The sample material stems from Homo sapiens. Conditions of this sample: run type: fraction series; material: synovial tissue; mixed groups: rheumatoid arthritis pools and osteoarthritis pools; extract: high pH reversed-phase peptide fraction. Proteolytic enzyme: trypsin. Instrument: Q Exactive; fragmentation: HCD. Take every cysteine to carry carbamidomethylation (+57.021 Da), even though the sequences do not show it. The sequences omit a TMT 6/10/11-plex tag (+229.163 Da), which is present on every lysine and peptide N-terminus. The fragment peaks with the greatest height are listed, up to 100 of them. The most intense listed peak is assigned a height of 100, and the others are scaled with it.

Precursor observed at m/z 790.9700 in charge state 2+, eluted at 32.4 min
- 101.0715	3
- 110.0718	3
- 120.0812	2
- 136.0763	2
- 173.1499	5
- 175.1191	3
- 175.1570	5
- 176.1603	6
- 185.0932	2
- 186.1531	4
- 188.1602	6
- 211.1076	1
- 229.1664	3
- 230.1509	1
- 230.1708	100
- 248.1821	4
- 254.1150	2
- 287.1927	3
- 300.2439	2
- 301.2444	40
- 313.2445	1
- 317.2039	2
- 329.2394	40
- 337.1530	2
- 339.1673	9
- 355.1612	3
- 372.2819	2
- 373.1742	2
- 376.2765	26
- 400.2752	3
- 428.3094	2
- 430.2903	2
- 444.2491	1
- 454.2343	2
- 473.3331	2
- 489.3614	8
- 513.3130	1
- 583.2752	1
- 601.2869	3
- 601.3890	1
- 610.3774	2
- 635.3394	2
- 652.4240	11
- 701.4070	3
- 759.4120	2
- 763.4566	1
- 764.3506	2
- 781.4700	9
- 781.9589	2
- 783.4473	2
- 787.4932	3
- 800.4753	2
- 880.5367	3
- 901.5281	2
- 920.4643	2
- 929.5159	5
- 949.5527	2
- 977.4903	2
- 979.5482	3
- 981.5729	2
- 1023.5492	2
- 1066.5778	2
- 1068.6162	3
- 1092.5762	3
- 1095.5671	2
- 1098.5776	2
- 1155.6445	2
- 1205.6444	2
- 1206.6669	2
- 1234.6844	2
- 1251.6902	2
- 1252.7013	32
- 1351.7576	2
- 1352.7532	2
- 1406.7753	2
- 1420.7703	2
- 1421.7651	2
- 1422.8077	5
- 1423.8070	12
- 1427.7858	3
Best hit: VPSSTVEYLK
Assignment confidence: 0.99
Mods: only the fixed ones
Theoretical neutral mass: 1579.9227 Da
Error: +1.7 ppm
Intensity explained: 66%
Bonds covered: 8 of 9
Protein match: Mth938 domain-containing protein (AAMDC, Q9H7C9)
Residues: 77-86
Organism: Homo sapiens
Order not fixed by the main ion series: S4-T5
Ion assignments:
Imm-Y: 136.0763
internal PS: 185.0932
tag ion: 230.1708
a1+: 301.2444
b1+: 329.2394
internal PSST: 373.1742
y1+: 376.2765
y2+: 489.3614
internal PSSTVE: 601.2869
y3+: 652.4240
b5+: 701.4070
y4-H2O+: 763.4566
y4+: 781.4700
prec-H2O++: 781.9589
b6+: 800.4753
y5+: 880.5367
b7+: 929.5159
y7+: 1068.6162
b8+: 1092.5762
y8+: 1155.6445
y9-H2O+: 1234.6844
y9+: 1252.7013